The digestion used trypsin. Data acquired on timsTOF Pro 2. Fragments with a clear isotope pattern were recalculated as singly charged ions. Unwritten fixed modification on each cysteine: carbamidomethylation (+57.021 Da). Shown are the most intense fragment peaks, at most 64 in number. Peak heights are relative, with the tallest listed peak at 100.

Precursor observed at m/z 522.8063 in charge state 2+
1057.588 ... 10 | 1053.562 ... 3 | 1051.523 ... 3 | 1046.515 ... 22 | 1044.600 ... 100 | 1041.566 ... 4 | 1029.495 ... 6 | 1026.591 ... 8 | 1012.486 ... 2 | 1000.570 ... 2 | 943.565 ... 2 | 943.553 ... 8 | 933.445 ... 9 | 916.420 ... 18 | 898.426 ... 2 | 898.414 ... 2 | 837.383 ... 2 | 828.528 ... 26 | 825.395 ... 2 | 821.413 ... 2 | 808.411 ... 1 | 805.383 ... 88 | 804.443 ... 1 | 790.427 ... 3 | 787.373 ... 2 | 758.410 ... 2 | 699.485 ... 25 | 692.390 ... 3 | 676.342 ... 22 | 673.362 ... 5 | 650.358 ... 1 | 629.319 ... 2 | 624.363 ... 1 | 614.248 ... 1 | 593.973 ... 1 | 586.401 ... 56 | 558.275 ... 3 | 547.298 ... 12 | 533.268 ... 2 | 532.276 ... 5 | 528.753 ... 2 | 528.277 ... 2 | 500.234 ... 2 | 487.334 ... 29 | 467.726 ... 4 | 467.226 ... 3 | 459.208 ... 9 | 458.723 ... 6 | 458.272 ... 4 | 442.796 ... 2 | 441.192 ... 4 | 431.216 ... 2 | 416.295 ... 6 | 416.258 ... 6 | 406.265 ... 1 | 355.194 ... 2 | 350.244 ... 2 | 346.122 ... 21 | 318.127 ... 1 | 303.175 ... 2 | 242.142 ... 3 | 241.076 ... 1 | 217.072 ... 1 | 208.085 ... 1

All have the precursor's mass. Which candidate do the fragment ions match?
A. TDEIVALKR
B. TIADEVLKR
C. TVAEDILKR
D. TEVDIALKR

A, namely TDEIVALKR.

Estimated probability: 99%
Ion assignments: y3 416.295, y4 487.334, y5 586.401, y6 699.485, y6^2 350.244, y7 828.528, y8 943.553, b3 346.122, b4 459.208, b5 558.275, b6 629.319, b4-H2O 441.192, a3 318.127, parent 1044.600